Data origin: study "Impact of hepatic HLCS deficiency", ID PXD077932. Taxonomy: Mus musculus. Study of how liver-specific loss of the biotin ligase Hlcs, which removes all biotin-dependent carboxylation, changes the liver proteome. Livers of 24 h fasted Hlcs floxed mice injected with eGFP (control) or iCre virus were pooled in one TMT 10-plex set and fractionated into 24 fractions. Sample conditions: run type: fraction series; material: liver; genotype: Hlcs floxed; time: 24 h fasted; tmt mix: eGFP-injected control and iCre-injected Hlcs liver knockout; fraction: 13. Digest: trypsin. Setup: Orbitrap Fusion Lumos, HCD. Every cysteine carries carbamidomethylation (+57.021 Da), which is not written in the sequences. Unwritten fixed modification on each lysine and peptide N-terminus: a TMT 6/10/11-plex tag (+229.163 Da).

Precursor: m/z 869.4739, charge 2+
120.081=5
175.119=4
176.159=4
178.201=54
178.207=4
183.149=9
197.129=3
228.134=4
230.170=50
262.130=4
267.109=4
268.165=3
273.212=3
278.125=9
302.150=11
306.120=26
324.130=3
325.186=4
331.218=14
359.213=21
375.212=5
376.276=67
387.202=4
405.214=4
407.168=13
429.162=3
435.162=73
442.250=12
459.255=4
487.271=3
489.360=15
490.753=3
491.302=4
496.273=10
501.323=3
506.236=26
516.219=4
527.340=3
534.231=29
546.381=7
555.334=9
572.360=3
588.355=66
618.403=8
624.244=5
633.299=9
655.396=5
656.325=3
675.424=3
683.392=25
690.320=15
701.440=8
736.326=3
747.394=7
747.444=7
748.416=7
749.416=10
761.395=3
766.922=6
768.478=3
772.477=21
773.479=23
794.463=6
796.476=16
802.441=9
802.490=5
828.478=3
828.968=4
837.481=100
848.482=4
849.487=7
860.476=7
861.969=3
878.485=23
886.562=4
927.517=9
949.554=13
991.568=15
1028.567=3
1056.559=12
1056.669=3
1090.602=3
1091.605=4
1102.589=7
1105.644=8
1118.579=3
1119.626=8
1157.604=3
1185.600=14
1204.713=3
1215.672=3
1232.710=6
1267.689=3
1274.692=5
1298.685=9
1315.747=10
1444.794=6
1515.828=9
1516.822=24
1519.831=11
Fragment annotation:
376.276 → y1
489.360 → y2
618.403 → y3
747.444 → y4
878.485 → y5
991.568 → y6
1119.626 → y7
1232.710 → y8
359.213 → b1
747.394 → b4
860.476 → b5
1315.747 → y9-CH4SO
442.250 → b2-CH4SO
555.334 → b3-CH4SO
683.392 → b4-CH4SO
796.476 → b5-CH4SO
927.517 → b6-CH4SO
1056.559 → b7-CH4SO
1185.600 → b8-CH4SO
1298.685 → b9-CH4SO
331.218 → a1
837.481 → parent-CH4SO++
230.170 → tag ion
Candidate: EM(+15.99)LQIMEEIK (prob. 0.90)
Mods: oxidation on M2; Formula: C70[13C]8H134N14[15N]2O23S2; Precursor mass error: -7.2 ppm; Explained intensity: 40%; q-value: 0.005; Taxon: Mus musculus; Measured neutral mass: 1736.933 Da; Residues the ladder does not order: none